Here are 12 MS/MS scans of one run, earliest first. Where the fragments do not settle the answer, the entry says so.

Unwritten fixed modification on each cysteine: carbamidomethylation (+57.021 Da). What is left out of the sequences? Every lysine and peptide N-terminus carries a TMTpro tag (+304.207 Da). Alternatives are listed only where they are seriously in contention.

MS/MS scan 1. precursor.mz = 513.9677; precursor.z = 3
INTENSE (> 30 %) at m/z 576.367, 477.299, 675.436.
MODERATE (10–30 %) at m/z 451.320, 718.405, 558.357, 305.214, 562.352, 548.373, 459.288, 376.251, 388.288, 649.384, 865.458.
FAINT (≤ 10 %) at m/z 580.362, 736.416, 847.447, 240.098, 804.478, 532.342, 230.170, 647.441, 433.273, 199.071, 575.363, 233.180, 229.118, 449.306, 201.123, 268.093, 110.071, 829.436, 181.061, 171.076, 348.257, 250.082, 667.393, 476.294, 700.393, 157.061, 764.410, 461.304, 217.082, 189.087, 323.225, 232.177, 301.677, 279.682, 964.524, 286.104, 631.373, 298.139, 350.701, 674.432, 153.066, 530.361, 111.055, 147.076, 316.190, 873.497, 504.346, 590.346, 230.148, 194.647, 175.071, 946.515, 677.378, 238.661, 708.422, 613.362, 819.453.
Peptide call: ATVVESS[Dehydrated]EK
ID confidence: 65%
Competing matches: ATVVES[Dehydrated]SEK - 15%; ATVVESSE[Dehydrated]K - 5%
These differ only in where the modification sits.
Organism: Rattus norvegicus
Peak labels, assuming the first:
| m/z | ion |
|---|---|
| 576.37 | b3 |
| 477.30 | b2 |
| 675.44 | b4 |
| 451.32 | y1 |
| 718.41 | y4-H2O |
| 558.36 | b3-H2O |
| 305.21 | cleaved tag |
| 562.35 | y2-H2O |
| 548.37 | a3 |
| 459.29 | b2-H2O |
| 376.25 | b1 |
| 649.38 | y3 |
| 865.46 | y5 |
| 580.36 | y2 |
| 736.42 | y4 |
| 847.45 | y5-H2O |
| 804.48 | b5 |
| 647.44 | a4 |
| 199.07 | S[Dehydrated]E internal |
| 229.12 | VE internal |
| 449.31 | a2 |
| 201.12 | TV internal |
| 268.09 | ESS[Dehydrated]-H2O internal |
| 181.06 | S[Dehydrated]E-H2O internal |
| 171.08 | S[Dehydrated]E-CO internal |
| 348.26 | a1 |
| 157.06 | SS[Dehydrated] internal |
| 217.08 | ES internal |
| 189.09 | ES-CO internal |
| 964.52 | y6 |
| 286.10 | ESS[Dehydrated] internal |
| 631.37 | y3-H2O |
| 316.19 | y3-H2O++ |
| 873.50 | b6-H2O |
| 946.52 | y6-H2O |

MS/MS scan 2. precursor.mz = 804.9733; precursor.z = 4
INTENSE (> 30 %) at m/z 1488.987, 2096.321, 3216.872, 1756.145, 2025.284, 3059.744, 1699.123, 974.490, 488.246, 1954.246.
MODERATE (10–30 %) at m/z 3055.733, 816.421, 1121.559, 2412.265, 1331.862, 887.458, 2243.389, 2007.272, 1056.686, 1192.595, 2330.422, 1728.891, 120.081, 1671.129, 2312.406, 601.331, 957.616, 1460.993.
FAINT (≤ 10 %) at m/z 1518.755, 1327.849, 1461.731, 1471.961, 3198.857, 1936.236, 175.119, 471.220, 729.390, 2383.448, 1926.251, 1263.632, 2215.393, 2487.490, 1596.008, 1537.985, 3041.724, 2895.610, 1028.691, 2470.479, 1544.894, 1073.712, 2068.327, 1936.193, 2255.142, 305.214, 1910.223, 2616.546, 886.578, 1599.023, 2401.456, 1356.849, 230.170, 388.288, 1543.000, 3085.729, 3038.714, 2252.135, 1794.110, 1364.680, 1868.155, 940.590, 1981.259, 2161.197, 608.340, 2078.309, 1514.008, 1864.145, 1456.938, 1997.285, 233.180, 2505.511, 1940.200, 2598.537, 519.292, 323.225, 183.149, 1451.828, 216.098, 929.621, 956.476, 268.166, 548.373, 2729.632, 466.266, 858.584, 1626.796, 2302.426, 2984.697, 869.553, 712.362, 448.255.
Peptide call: GR[Methyl]GALLAVKPLGPTAAFSASQIPSER
ID confidence: 80%
Competing matches: something unlisted - 20%
Peak labels:
| m/z | ion |
|---|---|
| 1488.99 | b9 |
| 2096.32 | b16 |
| 3216.87 | precursor |
| 1756.15 | b12 |
| 2025.28 | b15 |
| 1699.12 | b11 |
| 974.49 | y9 |
| 488.25 | y4 |
| 1954.25 | b14 |
| 816.42 | y7 |
| 1121.56 | y10 |
| 887.46 | y8 |
| 2243.39 | b17 |
| 2007.27 | b15-H2O |
| 1056.69 | b8 |
| 1192.60 | y11 |
| 2330.42 | b18 |
| 1728.89 | y17 |
| 120.08 | imm. F |
| 1671.13 | a11 |
| 2312.41 | b18-H2O |
| 601.33 | y5 |
| 957.62 | b7 |
| 1460.99 | a9 |
| 1518.76 | y15 |
| 1461.73 | y14 |
| 1471.96 | b9-NH3 |
| 1936.24 | b14-H2O |
| 175.12 | y1 |
| 471.22 | y4-NH3 |
| 729.39 | y6 |
| 2383.45 | b19-H2O |
| 1926.25 | a14 |
| 1263.63 | y12 |
| 2215.39 | a17 |
| 1028.69 | a8 |
| 2470.48 | b20-H2O |
| 2068.33 | a16 |
| 305.21 | cleaved tag |
| 2616.55 | b21 |
| 886.58 | b6 |
| 2401.46 | b19 |
| 1364.68 | y13 |
| 940.59 | b7-NH3 |
| 2161.20 | y18 |
| 2078.31 | b16-H2O |
| 1997.29 | a15 |
| 2598.54 | b21-H2O |
| 216.10 | SQ internal |
| 929.62 | a7 |
| 956.48 | y9-H2O |
| 268.17 | PLG internal |
| 2729.63 | b22 |
| 466.27 | PLGPT internal |
| 858.58 | a6 |
| 2302.43 | a18 |
| 869.55 | b6-NH3 |
| 712.36 | y6-NH3 |

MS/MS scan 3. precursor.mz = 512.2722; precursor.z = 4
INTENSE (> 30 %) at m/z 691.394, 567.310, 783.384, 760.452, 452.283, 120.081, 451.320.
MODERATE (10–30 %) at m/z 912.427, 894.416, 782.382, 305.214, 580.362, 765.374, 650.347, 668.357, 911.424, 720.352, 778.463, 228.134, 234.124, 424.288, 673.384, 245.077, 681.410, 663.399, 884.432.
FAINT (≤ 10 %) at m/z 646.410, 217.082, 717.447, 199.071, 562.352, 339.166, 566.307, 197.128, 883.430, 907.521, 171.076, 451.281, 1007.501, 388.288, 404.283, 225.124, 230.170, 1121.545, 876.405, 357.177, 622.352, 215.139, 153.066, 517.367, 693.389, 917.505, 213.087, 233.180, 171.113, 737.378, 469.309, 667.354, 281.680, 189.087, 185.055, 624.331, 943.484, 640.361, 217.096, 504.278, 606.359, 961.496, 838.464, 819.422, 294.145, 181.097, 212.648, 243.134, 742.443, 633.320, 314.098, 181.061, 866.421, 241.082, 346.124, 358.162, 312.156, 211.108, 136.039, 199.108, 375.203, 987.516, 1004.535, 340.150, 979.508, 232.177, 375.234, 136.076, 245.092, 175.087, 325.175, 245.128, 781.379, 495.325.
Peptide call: no confident match

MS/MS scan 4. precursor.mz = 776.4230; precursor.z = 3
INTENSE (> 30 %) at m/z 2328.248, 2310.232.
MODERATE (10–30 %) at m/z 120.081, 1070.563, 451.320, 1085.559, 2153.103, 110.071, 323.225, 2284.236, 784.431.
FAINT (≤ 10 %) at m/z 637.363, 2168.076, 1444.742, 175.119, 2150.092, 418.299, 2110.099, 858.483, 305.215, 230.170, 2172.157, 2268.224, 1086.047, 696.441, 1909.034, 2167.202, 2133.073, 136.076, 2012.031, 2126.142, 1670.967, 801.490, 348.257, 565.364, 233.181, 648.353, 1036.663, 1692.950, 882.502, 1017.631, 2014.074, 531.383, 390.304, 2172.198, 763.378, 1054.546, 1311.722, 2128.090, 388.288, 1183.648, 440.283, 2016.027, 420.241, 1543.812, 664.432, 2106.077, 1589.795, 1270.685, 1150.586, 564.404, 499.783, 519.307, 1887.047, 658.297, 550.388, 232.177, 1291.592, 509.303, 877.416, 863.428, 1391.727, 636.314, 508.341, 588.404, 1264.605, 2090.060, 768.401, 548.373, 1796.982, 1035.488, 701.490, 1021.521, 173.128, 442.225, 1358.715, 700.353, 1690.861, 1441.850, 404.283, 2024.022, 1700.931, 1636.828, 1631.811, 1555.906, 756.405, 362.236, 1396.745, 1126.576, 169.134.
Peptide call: DTDVEYLEIARPPLTLR + a sodium ion in place of a proton (+21.982 Da) (site open)
ID confidence: 30%
Competing matches: something unlisted - 70%
Peak labels:
| m/z | ion |
|---|---|
| 175.12 | y1 |
| 305.22 | cleaved tag |
| 696.44 | y6 |
| 136.08 | imm. Y |
| 1036.66 | y9 |
| 420.24 | b1 |
| 658.30 | b3 |
| 1291.59 | b8 |
| 1441.85 | y12 |
| 1631.81 | b11 |

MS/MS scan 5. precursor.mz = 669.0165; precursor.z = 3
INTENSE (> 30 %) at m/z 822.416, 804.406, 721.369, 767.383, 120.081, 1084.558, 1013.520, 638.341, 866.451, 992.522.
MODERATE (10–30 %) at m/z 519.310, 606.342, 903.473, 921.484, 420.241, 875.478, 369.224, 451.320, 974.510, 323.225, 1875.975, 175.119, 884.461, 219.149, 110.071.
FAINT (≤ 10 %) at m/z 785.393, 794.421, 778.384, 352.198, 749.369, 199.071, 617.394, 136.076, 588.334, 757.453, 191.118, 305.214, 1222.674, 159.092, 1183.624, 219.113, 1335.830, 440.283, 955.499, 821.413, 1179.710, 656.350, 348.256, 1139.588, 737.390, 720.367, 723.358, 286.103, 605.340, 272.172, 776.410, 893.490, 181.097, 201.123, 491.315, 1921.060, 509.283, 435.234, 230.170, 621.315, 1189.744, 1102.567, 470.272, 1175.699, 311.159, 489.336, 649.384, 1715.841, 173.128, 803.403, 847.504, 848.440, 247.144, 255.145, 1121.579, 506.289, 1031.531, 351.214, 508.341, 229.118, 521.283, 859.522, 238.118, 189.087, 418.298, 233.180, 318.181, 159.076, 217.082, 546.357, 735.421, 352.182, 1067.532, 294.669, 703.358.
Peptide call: unidentified

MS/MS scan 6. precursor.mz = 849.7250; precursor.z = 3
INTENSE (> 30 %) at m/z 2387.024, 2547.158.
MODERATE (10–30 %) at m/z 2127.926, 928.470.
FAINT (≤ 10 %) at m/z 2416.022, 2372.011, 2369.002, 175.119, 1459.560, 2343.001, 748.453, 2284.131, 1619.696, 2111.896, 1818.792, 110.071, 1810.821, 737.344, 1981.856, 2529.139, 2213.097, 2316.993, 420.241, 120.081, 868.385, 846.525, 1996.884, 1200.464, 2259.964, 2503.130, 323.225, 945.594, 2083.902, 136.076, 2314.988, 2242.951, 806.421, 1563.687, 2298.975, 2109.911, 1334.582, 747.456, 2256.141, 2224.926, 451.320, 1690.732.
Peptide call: unassigned

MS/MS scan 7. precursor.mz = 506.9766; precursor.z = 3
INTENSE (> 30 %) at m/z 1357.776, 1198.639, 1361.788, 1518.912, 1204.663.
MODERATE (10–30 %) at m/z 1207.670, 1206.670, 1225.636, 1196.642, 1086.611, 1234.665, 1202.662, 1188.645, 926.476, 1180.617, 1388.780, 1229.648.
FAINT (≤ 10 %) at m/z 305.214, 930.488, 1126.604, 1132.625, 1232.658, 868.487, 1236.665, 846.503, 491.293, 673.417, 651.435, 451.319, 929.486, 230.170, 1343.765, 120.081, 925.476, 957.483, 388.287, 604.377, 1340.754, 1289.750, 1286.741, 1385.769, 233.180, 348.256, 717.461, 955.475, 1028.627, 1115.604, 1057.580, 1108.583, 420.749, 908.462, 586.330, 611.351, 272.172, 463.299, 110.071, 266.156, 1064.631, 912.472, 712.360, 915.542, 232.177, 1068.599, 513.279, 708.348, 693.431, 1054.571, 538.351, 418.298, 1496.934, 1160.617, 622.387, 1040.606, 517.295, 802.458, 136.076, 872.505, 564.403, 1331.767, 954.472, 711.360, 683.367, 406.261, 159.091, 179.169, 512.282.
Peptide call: WLLELSK with a sodium ion in place of a proton (+21.982 Da); the site is not settled
ID confidence: 40%
Competing matches: something unlisted - 60%
Peak labels:
| m/z | ion |
|---|---|
| 1518.91 | precursor |
| 305.21 | cleaved tag |
| 868.49 | b4 |
| 491.29 | b1 |
| 651.44 | y3 |
| 451.32 | y1 |
| 604.38 | b2 |
| 717.46 | b3 |
| 1028.63 | y6 |
| 463.30 | a1 |
| 915.54 | y5 |
| 1068.60 | b6 |
| 538.35 | y2 |
| 1040.61 | a6 |
| 802.46 | y4 |
| 159.09 | imm. W |

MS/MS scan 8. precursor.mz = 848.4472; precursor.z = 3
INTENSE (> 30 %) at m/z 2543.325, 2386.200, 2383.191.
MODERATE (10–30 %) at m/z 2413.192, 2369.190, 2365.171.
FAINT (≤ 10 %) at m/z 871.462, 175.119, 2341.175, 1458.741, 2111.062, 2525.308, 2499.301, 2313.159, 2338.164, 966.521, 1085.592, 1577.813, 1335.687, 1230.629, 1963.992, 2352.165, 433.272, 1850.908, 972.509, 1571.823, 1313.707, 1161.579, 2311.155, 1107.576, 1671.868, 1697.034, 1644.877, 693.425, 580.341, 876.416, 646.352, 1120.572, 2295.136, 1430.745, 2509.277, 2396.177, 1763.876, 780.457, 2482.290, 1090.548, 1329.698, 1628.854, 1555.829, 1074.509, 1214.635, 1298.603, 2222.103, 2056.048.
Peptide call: QFLSGELEVELTPQGTLAER and a sodium ion in place of a proton (+21.982 Da), position not fixed by the fragments
ID confidence: 90%
Organism: Rattus norvegicus
Peak labels:
| m/z | ion |
|---|---|
| 2543.33 | precursor |
| 871.46 | y8 |
| 175.12 | y1 |
| 1458.74 | b10 |
| 2111.06 | y19 |
| 1085.59 | y10 |
| 1230.63 | b8 |
| 1963.99 | y18 |
| 433.27 | b1 |
| 1850.91 | y17 |
| 972.51 | y9 |
| 1571.82 | b11 |
| 1313.71 | y12 |
| 693.43 | b3 |
| 580.34 | b2 |
| 646.35 | y6 |
| 1430.75 | a10 |
| 1763.88 | y16 |
| 780.46 | b4 |
| 1329.70 | b9 |
| 1555.83 | y14 |
| 1214.64 | y11 |
| 2056.05 | b16 |

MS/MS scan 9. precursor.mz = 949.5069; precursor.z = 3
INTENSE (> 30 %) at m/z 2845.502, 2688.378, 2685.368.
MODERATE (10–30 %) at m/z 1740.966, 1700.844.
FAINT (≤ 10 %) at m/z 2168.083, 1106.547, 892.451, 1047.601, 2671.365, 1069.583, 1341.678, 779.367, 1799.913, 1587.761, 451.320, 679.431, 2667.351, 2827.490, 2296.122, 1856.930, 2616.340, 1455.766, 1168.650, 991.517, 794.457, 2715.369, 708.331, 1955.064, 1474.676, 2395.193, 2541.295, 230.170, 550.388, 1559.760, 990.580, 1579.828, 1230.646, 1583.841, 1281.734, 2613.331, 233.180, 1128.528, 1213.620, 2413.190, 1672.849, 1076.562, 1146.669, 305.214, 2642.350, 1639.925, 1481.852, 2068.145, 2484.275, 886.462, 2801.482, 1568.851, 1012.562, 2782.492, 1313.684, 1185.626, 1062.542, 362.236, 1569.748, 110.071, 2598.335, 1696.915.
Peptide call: unassigned

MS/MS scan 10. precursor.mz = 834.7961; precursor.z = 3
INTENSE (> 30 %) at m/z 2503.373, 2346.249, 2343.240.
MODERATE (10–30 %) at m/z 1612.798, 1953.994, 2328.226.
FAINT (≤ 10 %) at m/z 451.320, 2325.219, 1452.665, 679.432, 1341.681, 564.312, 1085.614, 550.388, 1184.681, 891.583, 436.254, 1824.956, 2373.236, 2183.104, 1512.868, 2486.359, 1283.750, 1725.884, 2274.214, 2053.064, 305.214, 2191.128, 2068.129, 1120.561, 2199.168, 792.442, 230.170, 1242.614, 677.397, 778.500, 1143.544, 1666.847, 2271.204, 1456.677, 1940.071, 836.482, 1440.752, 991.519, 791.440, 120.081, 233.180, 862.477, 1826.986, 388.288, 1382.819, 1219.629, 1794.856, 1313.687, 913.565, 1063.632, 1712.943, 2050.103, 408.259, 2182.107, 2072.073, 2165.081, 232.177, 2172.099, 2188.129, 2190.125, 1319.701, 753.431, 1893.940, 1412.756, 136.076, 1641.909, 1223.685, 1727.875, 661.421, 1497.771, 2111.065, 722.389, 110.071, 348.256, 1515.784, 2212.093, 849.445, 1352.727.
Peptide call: MQINAEEVVVGDLVEVK and a sodium ion in place of a proton (+21.982 Da), position not fixed by the fragments
ID confidence: 90%
Organism: Rattus norvegicus
Peak labels:
| m/z | ion |
|---|---|
| 451.32 | y1 |
| 679.43 | y3 |
| 564.31 | b2 |
| 1085.61 | y7 |
| 550.39 | y2 |
| 1184.68 | y8 |
| 891.58 | y5 |
| 436.25 | b1 |
| 1283.75 | y9 |
| 305.21 | cleaved tag |
| 1120.56 | b7 |
| 677.40 | b3 |
| 778.50 | y4 |
| 991.52 | b6 |
| 791.44 | b4 |
| 862.48 | b5 |
| 1382.82 | y10 |
| 1219.63 | b8 |
| 2050.10 | y16-NH3 |
| 408.26 | a1 |
| 661.42 | y3-H2O |

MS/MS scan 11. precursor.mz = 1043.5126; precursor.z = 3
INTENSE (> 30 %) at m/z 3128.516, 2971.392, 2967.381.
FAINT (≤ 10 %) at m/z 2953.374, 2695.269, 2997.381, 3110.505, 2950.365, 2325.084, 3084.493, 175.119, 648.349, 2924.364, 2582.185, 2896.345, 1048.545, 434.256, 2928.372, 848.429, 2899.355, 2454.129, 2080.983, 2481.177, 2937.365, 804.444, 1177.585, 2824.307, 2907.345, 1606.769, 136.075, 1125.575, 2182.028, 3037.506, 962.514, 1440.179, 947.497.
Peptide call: none found

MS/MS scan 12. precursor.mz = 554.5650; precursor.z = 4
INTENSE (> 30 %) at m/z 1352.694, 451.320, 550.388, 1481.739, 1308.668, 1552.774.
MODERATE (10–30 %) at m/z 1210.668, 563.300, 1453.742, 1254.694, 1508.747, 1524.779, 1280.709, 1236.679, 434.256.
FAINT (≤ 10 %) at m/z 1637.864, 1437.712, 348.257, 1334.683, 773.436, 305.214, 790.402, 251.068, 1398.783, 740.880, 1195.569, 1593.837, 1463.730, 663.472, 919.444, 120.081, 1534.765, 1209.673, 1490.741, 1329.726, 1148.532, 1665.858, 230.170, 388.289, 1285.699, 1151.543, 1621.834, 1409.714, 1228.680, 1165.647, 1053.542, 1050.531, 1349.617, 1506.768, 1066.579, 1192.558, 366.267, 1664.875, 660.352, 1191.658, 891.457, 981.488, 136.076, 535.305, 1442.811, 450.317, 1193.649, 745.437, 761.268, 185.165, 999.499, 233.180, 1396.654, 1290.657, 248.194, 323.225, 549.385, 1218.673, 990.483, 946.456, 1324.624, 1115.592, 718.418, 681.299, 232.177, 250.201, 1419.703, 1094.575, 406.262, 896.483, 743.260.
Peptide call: EEPILTLVDEAIVK with a calcium ion in place of two protons (+37.947 Da) (unlocalised)
ID confidence: 90%
Organism: Rattus norvegicus
Peak labels:
| m/z | ion |
|---|---|
| 1352.69 | b9 |
| 451.32 | y1 |
| 550.39 | y2 |
| 1481.74 | b10 |
| 1552.77 | b11 |
| 1210.67 | y8-H2O |
| 563.30 | b2 |
| 1453.74 | a10 |
| 1524.78 | a11 |
| 434.26 | b1 |
| 1637.86 | a12 |
| 1334.68 | b9-H2O |
| 773.44 | b4 |
| 305.21 | cleaved tag |
| 1463.73 | b10-H2O |
| 663.47 | y3 |
| 1534.77 | b11-H2O |
| 1329.73 | y9 |
| 1665.86 | b12 |
| 1228.68 | y8 |
| 660.35 | b3 |
| 535.31 | a2 |
| 1442.81 | y10 |
| 745.44 | a4 |
| 999.50 | y6-NH3 |
| 1115.59 | y7 |
| 406.26 | a1 |

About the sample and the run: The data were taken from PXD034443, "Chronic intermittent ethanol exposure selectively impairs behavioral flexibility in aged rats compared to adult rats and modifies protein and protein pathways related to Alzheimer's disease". Sample source (organism): Rattus norvegicus. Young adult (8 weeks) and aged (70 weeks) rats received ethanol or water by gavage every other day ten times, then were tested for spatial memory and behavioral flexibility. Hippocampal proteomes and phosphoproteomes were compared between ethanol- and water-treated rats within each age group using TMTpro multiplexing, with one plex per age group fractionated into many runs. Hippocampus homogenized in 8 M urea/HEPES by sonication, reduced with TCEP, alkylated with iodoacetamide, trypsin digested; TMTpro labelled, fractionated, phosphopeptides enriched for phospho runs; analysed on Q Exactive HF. The protease here was trypsin. Acquisition was done on Q Exactive HF.